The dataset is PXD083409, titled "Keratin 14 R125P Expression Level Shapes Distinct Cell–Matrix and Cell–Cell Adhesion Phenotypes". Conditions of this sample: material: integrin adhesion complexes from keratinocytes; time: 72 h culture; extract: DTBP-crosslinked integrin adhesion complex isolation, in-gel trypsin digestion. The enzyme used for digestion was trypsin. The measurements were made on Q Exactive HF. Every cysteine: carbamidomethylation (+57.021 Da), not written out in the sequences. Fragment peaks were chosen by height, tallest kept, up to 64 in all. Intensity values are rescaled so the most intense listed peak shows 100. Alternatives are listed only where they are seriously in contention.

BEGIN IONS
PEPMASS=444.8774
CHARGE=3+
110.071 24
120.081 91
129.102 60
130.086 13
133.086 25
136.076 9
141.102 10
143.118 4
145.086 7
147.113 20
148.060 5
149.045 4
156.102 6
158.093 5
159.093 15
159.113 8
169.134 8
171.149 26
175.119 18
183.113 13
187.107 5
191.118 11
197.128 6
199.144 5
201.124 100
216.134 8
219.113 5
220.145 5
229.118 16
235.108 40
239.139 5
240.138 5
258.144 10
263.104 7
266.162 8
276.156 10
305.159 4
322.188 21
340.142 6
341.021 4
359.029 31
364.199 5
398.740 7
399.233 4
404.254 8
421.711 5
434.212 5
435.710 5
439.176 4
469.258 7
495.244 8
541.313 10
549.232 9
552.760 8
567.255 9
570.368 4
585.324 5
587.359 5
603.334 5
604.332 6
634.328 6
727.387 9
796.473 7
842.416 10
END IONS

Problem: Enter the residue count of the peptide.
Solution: It contains 10 residues.

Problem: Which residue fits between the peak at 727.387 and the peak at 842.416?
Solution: The two peaks differ by 115.029; this matches aspartate (D), residue mass 115.027.

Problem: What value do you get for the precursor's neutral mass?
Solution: 1331.610 Da [(m/z − 1.00728) × 3].

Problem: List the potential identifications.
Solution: DLDFDWHKEK (99%)

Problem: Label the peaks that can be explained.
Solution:
y1: 147.113
y2: 276.156
y3: 404.254
y4: 541.313
y5: 727.387
y5++: 364.199
y6: 842.416
y6++: 421.711
y7++: 495.244
y8++: 552.760
b2: 229.118
y1-H2O: 129.102
y1-NH3: 130.086
y2-H2O: 258.144
a2: 201.124
internal DF-CO: 235.108
internal DF: 263.104
internal HK: 266.162
internal DWH: 439.176
imm. H: 110.071
imm. F: 120.081
imm. W: 159.093